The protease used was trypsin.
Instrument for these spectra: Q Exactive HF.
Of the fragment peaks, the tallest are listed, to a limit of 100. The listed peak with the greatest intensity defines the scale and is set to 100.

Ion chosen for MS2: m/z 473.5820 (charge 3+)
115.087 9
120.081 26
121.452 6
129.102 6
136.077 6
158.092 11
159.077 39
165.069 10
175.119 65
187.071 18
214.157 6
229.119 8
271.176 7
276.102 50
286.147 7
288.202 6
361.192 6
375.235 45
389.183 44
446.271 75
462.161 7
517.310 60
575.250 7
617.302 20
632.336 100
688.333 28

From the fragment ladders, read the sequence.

The precursor is at m/z 473.5820, its charge is 3+, and its neutral mass is 1417.724 Da.

y series, read from the C-terminus, beginning at water plus a proton (19.018):
y1 175.119: +156.101 = R
y2 288.202: +113.083 = L/I
y3 375.235: +87.033 = S
y4 446.271: +71.036 = A
y5 517.310: +71.039 = A
y6 632.336: +115.026 = D
From the final y ion to the full peptide (MH+): 786.40 = a gap, left open

The b ladder begins at 1.007 (a proton) and is read from the N-terminus:
b2 276.102: +275.095 = a gap that may be M(+15.99) + Q (this step gives no order)
b3 389.183: +113.081 = L/I
b5 617.302: +228.119 = a gap that may be D + L/I, or E + V (this step gives no order)
b6 688.333: +71.031 = A

From b 688.333, y 632.336 and the neutral mass: 99.07 = V

Reading, N- to C-terminus: {275.095}L{228.119}AVDAASLR (unresolved stretches are given as masses). Each L may be isoleucine.

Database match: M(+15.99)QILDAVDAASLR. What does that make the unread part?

The gap of 275.095 is M(+15.99)Q, calculated 275.094.
The gap of 228.119 is LD, calculated 228.111.
Whole peptide: calculated 1417.724 Da, measured 1417.724.

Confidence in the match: very strong
Ion assignments: y1-NH3 (158.09); internal-AS (159.08); y1 (175.12); internal-DA (187.07); internal-LD (229.12); y2-NH3 (271.18); b2 (276.10); y2 (288.20); a3 (361.19); y3 (375.24); b3 (389.18); y4 (446.27); y5 (517.31); b5 (617.30); y6 (632.34); b6 (688.33)